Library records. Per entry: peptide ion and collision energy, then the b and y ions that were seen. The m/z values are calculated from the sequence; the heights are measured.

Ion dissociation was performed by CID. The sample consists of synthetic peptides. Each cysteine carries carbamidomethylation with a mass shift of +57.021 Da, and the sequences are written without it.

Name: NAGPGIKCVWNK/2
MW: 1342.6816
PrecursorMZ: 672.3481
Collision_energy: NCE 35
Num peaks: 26
243.109 4 b3
261.156 10 y2
340.162 1 b4
397.183 1 b5
447.235 16 y3
449.234 1 b9(2+)
474.260 1 y7(2+)
510.267 6 b6
542.274 9 b10(2+)
546.303 5 y4
551.297 45 y9(2+)
579.808 100 y10(2+)
599.295 7 b11(2+)
615.327 20 y11(2+)
638.362 3 b7
706.334 18 y5
798.393 3 b8
834.429 26 y6
897.461 22 b9
947.513 3 y7
1004.535 4 y8
1083.540 23 b10
1101.587 20 y9
1158.609 8 y10
1197.583 16 b11
1229.646 1 y11

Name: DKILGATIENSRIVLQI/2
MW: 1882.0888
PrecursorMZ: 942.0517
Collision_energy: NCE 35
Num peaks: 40
357.213 13 b3
373.245 7 y3
470.297 18 b4
471.269 3 b9(2+)
472.313 3 y4
527.319 6 b5
528.290 2 b10(2+)
536.311 1 y9(2+)
585.397 4 y5
598.356 21 b6
643.377 1 y11(2+)
649.857 5 b12(2+)
699.404 21 b7
706.399 12 b13(2+)
741.498 17 y6
755.933 33 b14(2+)
763.949 3 y14(2+)
812.475 100 b15(2+)
812.488 100 b8
820.491 17 y15(2+)
828.530 20 y7
876.504 82 b16(2+)
884.538 52 y16(2+)
941.530 1 b9
942.573 2 y8
1055.573 12 b10
1071.616 71 y9
1142.605 5 b11
1184.700 40 y10
1285.747 64 y11
1298.706 13 b12
1356.785 24 y12
1411.790 16 b13
1413.806 78 y13
1510.859 43 b14
1526.890 48 y14
1623.943 26 b15
1639.974 9 y15
1752.001 1 b16
1768.069 1 y16

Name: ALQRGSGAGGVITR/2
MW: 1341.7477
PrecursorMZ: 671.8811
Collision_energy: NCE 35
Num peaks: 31
276.167 6 y2
313.187 2 b3
337.203 1 y7(2+)
371.204 1 b8(2+)
389.251 7 y3
409.230 1 y9(2+)
428.225 4 b10(2+)
469.288 23 b4
477.759 3 b11(2+)
488.319 3 y4
515.791 9 y11(2+)
526.310 5 b5
534.301 2 b12(2+)
545.341 9 y5
579.821 12 y12(2+)
584.825 3 b13(2+)
602.362 23 y6
613.342 7 b6
636.363 6 y13(2+)
673.399 1 y7
730.421 28 y8
741.400 6 b8
798.422 6 b9
817.453 19 y9
855.443 16 b10
874.474 100 y10
954.512 43 b11
1030.575 1 y11
1067.596 30 b12
1158.634 1 y12
1168.643 26 b13

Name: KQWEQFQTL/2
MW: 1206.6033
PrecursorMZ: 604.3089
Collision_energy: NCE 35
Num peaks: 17
233.150 25 y2
257.161 2 b2
361.208 10 y3
424.208 1 b6(2+)
443.240 12 b3
488.238 10 b7(2+)
508.277 19 y4
538.762 100 b8(2+)
572.283 23 b4
636.335 13 y5
700.341 31 b5
765.378 7 y6
847.410 27 b6
951.457 9 y7
975.468 63 b7
1076.516 5 b8
1079.516 1 y8

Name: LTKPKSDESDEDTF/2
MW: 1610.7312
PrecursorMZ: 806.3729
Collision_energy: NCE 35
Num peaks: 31
267.134 6 y2
343.234 4 b3
382.161 1 y3
440.287 1 b4
450.245 1 b8(2+)
511.203 3 y4
551.275 8 b10(2+)
568.382 6 b5
615.796 9 b11(2+)
626.230 2 y5
635.260 1 y11(2+)
655.414 6 b6
673.310 74 b12(2+)
699.307 34 y12(2+)
713.262 3 y6
723.833 100 b13(2+)
749.831 8 y13(2+)
770.441 19 b7
842.305 7 y7
899.483 16 b8
957.332 1 y8
986.515 8 b9
1044.364 5 y9
1101.542 28 b10
1172.459 2 y10
1230.585 18 b11
1269.512 68 y11
1345.612 21 b12
1397.607 5 y12
1446.659 1 b13
1498.654 1 y13

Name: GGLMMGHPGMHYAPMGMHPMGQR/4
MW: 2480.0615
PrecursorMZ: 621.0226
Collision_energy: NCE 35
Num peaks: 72
175.119 1 y1
228.134 12 b3
242.455 1 y6(3+)
246.123 2 y4(2+)
286.135 1 y7(3+)
294.650 11 y5(2+)
303.178 1 y2
305.143 1 y8(3+)
359.175 9 b4
360.199 5 y3
363.179 3 y6(2+)
369.495 3 b11(3+)
381.174 3 y10(3+)
391.178 1 b8(2+)
419.689 1 b9(2+)
428.699 1 y7(2+)
447.528 1 b13(3+)
457.210 6 y8(2+)
459.207 1 y12(3+)
490.215 11 b5
491.239 13 y4
522.730 4 y9(2+)
523.559 3 b15(3+)
542.566 1 b16(3+)
547.237 6 b6
548.574 4 y14(3+)
553.738 20 b11(2+)
571.257 39 y10(2+)
586.246 4 b17(3+)
588.292 45 y5
599.932 100 y16(3+)
606.775 23 y11(2+)
631.933 11 b18(3+)
635.270 8 b12(2+)
670.788 17 b13(2+)
684.296 14 b7
688.307 25 y12(2+)
707.964 4 b20(3+)
708.305 4 y19(3+)
719.315 2 b14(2+)
725.351 7 y6
756.836 5 y13(2+)
769.657 4 b22(3+)
781.348 2 b8
784.835 2 b15(2+)
789.680 7 y21(3+)
808.687 2 y22(3+)
813.346 8 b16(2+)
822.357 4 y14(2+)
838.370 2 b9
856.392 1 y7
878.866 26 b17(2+)
899.394 58 y16(2+)
913.413 3 y8
947.396 13 b18(2+)
967.923 1 y17(2+)
969.410 3 b10
995.922 1 b19(2+)
996.434 1 y18(2+)
1044.454 1 y9
1061.954 1 y19(2+)
1089.953 1 b21(2+)
1106.469 1 b11
1141.506 4 y10
1153.982 1 b22(2+)
1184.017 1 y21(2+)
1212.527 1 y22(2+)
1212.543 1 y11
1269.533 1 b12
1340.570 1 b13
1375.607 1 y12
1756.725 1 b17

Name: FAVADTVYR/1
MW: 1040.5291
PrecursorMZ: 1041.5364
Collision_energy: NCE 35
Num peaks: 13
318.181 1 b3
338.182 2 y2
389.218 1 b4
437.251 3 y3
504.245 4 b5
538.298 100 y4
605.293 5 b6
653.325 6 y5
704.361 3 b7
724.362 2 y6
823.431 3 y7
867.425 1 b8
894.468 2 y8

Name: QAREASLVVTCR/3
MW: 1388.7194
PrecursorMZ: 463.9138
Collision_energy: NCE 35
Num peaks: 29
168.078 1 y2(2+)
175.119 3 y1
200.103 2 b2
218.602 1 y3(2+)
243.127 1 b4(2+)
268.136 19 y4(2+)
278.646 1 b5(2+)
317.671 16 y5(2+)
322.162 2 b6(2+)
335.150 14 y2
356.204 8 b3
374.213 5 y6(2+)
378.704 29 b7(2+)
428.238 100 b8(2+)
436.197 56 y3
453.247 2 y8(2+)
477.772 22 b9(2+)
485.247 1 b4
528.296 7 b10(2+)
535.266 92 y4
556.284 3 b5
608.311 2 b11(2+)
634.334 20 y5
643.316 6 b6
747.418 1 y6
756.400 27 b7
834.450 1 y7
855.468 12 b8
954.537 1 b9

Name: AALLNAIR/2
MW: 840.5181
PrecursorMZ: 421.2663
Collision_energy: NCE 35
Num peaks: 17
143.081 8 b2
175.119 12 y1
237.145 1 y4(2+)
256.166 30 b3
288.203 15 y2
293.687 1 y5(2+)
350.229 100 y6(2+)
359.240 13 y3
369.250 33 b4
385.748 6 y7(2+)
473.283 78 y4
483.293 6 b5
554.330 8 b6
586.367 68 y5
667.414 6 b7
699.451 44 y6
770.488 1 y7

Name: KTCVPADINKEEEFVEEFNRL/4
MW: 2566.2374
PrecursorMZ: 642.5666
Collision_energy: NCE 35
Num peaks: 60
230.150 1 b2
245.128 2 b4(2+)
275.161 1 y4(2+)
288.203 2 y2
293.655 1 b5(2+)
329.173 1 b6(2+)
339.682 2 y5(2+)
376.534 3 b10(3+)
386.687 1 b7(2+)
390.181 1 b3
402.246 11 y3
404.203 5 y6(2+)
419.548 1 b11(3+)
443.229 2 b8(2+)
453.738 5 y7(2+)
489.249 2 b4
500.250 3 b9(2+)
505.577 2 b13(3+)
523.591 1 y12(3+)
527.272 2 y8(2+)
549.314 25 y4
554.599 11 b14(3+)
564.298 1 b10(2+)
586.302 6 b5
587.622 20 b15(3+)
591.793 3 y9(2+)
628.819 8 b11(2+)
630.636 14 b16(3+)
637.643 1 y15(3+)
656.314 1 y10(2+)
657.339 1 b6
661.322 1 y16(3+)
673.651 10 b17(3+)
678.357 17 y5
693.340 2 b12(2+)
693.672 1 y17(3+)
720.836 1 y11(2+)
722.674 13 b18(3+)
726.695 1 y18(3+)
757.861 23 b13(2+)
760.688 3 b19(3+)
772.366 3 b7
780.039 1 y19(3+)
784.883 3 y12(2+)
807.400 28 y6
812.721 100 b20(3+)
813.721 45 y20(3+)
831.396 62 b14(2+)
880.930 41 b15(2+)
885.450 1 b8
898.447 9 y14(2+)
906.468 2 y7
945.451 13 b16(2+)
991.479 1 y16(2+)
999.493 1 b9
1009.972 9 b17(2+)
1053.536 1 y8
1083.507 1 b18(2+)
1089.539 1 y18(2+)
1169.555 1 y19(2+)